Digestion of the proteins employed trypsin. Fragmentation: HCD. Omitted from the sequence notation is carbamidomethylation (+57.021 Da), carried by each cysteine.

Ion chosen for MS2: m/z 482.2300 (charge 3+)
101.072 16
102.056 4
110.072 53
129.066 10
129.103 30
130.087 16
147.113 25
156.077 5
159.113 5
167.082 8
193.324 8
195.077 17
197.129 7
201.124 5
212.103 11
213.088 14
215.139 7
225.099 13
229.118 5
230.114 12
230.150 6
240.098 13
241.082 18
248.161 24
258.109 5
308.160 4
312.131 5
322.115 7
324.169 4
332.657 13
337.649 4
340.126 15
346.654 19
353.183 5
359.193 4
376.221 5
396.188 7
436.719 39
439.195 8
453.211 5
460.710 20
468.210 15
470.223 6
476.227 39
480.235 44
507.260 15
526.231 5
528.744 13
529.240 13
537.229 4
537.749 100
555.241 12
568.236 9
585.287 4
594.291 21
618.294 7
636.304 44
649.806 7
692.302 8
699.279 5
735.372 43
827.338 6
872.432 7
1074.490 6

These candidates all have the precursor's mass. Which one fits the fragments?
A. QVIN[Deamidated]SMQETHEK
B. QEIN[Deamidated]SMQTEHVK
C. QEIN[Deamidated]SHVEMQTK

Choice C, QEIN[Deamidated]SHVEMQTK.

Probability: 99%
Ions assigned:
147.113 y(1)+
248.161 y(2)+
376.221 y(3)+
507.260 y(4)+
636.304 y(5)+
735.372 y(6)+
872.432 y(7)+
436.719 y(7)++
480.235 y(8)++
1074.490 y(9)+
537.749 y(9)++
594.291 y(10)++
258.109 b(2)+
129.103 y(1)-H2O+
130.087 y(1)-NH3+
230.150 y(2)-H2O+
359.193 y(3)-NH3+
618.294 y(5)-H2O+
528.744 y(9)-H2O++
529.240 y(9)-NH3++
585.287 y(10)-H2O++
649.806 y(11)-H2O++
240.098 b(2)-H2O+
241.082 b(2)-NH3+
353.183 b(3)-H2O+
468.210 b(4)-H2O+
555.241 b(5)-H2O+
692.302 b(6)-H2O+
346.654 b(6)-H2O++
396.188 b(7)-H2O++
460.710 b(8)-H2O++
526.231 b(9)-H2O++
101.072 a(1)+
230.114 a(2)+
476.227 parent-H2O+++
201.124 int(IN[Deamidated]-CO)
225.099 int(SH)
229.118 int(IN[Deamidated])
322.115 int(N[Deamidated]SH-H2O)
324.169 int(SHV)
340.126 int(N[Deamidated]SH)
439.195 int(N[Deamidated]SHV)
453.211 int(IN[Deamidated]SH)
102.056 Imm-E
110.072 Imm-H